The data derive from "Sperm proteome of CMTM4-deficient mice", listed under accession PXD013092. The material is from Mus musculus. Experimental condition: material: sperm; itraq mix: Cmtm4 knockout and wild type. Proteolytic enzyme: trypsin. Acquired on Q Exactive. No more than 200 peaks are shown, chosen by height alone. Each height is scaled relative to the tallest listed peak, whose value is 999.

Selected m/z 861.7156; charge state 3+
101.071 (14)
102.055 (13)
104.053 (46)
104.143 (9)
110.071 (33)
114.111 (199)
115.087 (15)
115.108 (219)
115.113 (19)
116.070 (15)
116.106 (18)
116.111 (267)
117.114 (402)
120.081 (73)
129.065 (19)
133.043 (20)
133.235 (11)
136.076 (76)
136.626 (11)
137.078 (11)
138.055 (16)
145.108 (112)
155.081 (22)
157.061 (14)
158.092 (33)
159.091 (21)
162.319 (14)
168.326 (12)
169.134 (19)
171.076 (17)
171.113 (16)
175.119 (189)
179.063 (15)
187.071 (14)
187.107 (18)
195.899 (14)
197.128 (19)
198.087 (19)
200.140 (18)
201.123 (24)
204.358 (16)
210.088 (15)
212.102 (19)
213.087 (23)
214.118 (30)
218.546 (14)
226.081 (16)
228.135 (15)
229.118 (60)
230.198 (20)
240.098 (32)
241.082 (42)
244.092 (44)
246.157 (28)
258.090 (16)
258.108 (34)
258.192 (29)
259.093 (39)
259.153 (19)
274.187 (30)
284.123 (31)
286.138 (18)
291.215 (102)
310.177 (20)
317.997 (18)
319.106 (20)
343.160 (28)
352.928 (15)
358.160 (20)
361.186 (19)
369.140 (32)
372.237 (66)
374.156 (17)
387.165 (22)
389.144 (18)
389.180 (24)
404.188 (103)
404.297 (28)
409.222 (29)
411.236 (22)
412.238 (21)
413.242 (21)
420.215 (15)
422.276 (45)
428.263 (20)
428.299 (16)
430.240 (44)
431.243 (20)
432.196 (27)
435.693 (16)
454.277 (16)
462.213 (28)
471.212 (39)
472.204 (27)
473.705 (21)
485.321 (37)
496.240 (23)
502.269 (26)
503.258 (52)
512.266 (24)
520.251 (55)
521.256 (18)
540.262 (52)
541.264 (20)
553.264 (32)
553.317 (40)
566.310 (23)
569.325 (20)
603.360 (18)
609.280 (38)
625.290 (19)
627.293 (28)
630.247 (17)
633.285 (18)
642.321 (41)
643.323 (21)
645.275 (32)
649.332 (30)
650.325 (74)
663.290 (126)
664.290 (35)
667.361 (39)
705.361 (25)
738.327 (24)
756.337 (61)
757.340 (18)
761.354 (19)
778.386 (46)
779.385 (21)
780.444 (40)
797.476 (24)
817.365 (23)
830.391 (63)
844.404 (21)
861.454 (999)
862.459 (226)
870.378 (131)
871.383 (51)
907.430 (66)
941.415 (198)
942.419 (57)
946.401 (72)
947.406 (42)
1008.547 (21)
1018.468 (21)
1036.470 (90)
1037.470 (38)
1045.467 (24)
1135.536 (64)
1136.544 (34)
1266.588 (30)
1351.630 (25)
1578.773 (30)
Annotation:
- 175.12: y_1+
- 404.19: y_4+
- 503.26: y_5+
- 650.33: y_6+
- 778.39: y_7+
- 907.43: y_8+
- 1036.47: y_9+
- 1135.54: y_10+
- 1266.59: y_11+
- 246.16: b_1+
- 409.22: b_2+
- 540.26: b_3+
- 627.29: b_4+
- 756.34: b_5+
- 870.38: b_6+
- 941.42: b_7+
- 158.09: y_1-NH3+
- 387.17: y_4-NH3+
- 761.35: y_7-NH3+
- 1018.47: y_9-H2O+
- 609.28: b_4-H2O+
- 738.33: b_5-H2O+
- 512.27: a_3+
- 201.12: VE-CO internal
- 214.12: VGG internal
- 226.08: EN-H2O internal
- 229.12: VE internal
- 240.10: EQ-H2O internal
- 241.08: EE-H2O internal
- 244.09: EN internal
- 258.11: EQ internal
- 259.09: EE internal
- 358.16: VEE internal
- 361.19: FVGG internal
- 101.07: immonium Q
- 102.06: immonium E
- 104.05: immonium M
- 120.08: immonium F
- 136.08: immonium Y
- 145.11: whole tag
- 114.11: reporter ion
- 115.11: reporter ion
- 115.11: reporter ion
- 116.11: reporter ion
- 116.11: reporter ion
- 117.11: reporter ion
- 137.08: immonium Y M+1
- 541.26: b_3+ M+1
- 757.34: b_5+ M+1
- 779.39: y_7+ M+1
- 871.38: b_6+ M+1
- 942.42: b_7+ M+1
- 1037.47: y_9+ M+1
- 1136.54: y_10+ M+1
Top candidate: [+144.1021]-TYMSENAMGSTMVEEQFVGGDR (near certain, 99%)
Modifications: an iTRAQ 4-plex tag on the N-terminus
Theoretical neutral mass: 2582.1209 Da
Mass error: +1.6 ppm
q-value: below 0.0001
Protein's organism: Mus musculus
Observed mass: 2582.125 Da